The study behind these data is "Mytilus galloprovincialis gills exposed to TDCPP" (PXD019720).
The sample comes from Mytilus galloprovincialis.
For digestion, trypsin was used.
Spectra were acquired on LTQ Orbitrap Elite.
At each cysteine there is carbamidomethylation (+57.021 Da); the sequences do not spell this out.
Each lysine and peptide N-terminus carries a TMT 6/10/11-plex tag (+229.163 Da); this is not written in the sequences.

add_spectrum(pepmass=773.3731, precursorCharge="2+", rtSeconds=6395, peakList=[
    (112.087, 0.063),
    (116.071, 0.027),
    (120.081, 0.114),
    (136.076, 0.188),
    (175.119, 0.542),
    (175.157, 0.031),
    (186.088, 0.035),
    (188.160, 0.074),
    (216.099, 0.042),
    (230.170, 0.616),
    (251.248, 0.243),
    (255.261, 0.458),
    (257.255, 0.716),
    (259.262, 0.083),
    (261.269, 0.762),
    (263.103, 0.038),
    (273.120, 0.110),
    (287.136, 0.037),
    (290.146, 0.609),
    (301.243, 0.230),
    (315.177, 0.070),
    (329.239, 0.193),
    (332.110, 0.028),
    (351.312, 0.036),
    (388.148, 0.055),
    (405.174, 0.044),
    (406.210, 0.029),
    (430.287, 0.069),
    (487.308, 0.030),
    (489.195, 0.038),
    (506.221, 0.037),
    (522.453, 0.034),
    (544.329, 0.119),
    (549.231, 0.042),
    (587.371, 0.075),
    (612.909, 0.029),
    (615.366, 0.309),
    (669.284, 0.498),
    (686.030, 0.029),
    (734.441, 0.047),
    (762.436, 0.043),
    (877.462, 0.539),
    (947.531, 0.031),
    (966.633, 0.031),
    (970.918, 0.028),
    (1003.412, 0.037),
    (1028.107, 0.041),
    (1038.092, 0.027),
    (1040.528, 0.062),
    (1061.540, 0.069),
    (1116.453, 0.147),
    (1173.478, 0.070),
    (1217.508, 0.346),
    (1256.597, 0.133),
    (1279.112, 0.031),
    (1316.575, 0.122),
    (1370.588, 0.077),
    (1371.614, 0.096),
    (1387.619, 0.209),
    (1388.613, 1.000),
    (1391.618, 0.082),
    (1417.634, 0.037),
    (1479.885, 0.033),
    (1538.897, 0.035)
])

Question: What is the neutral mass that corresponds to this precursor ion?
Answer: M = (m/z − 1.00728) × 2 = 1544.732 Da.

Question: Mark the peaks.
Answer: y1 +R 175.119, y2 +D 290.146, y3 +D 405.174, y4 +T 506.221, y5 +Y 669.284, y10 1116.453, y11 +T 1217.508, b1 +V 329.239, b2 +T 430.287, b3 +G 487.308, b4 +G 544.329, b5 +A 615.366, b6 +F 762.436, b7 +D 877.462, b8 +Y 1040.528, b10 +TD 1256.597, y2-NH3 273.120, y3-NH3 388.148, y4-NH3 489.195, a1 301.243, a5 587.371, a6 734.441, GGA internal 186.088, TGG internal 216.099, FD internal 263.103, TGGA internal 287.136, TDD internal 332.110, R-NH3 immonium 112.087, F immonium 120.081, Y immonium 136.076, cleaved tag 230.170

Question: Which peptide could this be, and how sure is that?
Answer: VTGGAFDYTDDR
Posterior probability: 99%

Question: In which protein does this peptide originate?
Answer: Uncharacterized protein (MGAL_10B059745, A0A8B6DMI2), residues 43 to 54.